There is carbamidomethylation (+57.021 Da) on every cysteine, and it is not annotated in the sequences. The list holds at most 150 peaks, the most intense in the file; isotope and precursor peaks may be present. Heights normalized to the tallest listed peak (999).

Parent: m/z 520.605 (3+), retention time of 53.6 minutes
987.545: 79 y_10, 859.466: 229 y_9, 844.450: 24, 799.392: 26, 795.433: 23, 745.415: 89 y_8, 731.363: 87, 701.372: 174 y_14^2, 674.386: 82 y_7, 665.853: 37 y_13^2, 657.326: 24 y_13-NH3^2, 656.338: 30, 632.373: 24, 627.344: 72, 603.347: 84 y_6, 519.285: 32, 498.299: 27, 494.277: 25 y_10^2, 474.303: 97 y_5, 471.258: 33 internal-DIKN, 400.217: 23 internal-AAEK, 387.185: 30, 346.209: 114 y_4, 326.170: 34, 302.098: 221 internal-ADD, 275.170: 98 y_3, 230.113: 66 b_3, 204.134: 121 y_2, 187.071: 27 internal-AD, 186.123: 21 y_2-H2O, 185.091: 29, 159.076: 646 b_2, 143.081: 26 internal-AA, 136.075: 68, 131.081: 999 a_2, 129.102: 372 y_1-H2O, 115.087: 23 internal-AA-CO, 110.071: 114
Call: SAADDIKNAAEKAAGK
Chance of being right: 99%
Modified residues: none
Calculated mass: 1558.7951 Da
Intensity explained: 86%
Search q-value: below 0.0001
From protein: CsbD family protein (NMQ05_15320, A0ACD4B4J5)
Measured neutral mass: 1558.793 Da

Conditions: Taxon: Microbacterium sp. Sample details: strain: Viu2A. Digestion enzyme: trypsin. Source instrument: Q Exactive HF.